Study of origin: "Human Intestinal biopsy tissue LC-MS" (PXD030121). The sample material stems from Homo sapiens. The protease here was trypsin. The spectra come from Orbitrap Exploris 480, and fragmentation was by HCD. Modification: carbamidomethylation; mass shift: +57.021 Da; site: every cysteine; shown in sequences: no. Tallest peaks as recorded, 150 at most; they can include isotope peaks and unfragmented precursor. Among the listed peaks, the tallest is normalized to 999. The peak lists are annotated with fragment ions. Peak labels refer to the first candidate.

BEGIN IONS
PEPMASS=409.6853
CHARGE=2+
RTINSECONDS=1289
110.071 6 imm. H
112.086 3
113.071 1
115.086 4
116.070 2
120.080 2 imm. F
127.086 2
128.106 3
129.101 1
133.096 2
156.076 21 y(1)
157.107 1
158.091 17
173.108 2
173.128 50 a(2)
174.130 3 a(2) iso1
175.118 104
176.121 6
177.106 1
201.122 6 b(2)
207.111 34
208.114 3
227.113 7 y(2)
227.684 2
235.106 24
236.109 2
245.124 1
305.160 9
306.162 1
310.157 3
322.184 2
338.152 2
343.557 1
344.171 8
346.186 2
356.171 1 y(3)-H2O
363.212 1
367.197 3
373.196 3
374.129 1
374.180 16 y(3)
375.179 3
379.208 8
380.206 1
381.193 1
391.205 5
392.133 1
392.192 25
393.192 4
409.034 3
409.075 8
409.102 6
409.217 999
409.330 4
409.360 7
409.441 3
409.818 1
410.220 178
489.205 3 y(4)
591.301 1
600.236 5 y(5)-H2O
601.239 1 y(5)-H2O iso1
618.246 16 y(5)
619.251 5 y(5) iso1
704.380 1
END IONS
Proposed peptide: SIEDFAH
Match probability: 99%
Mods: none
Matched intensity: 9%
Bond coverage: 5 of 6
From protein: Isocitrate dehydrogenase [NADP] cytoplasmic (IDH1, O75874)
Organism: Homo sapiens
Neutral mass: 817.356 Da
Order not shown by the fragments: S1-I2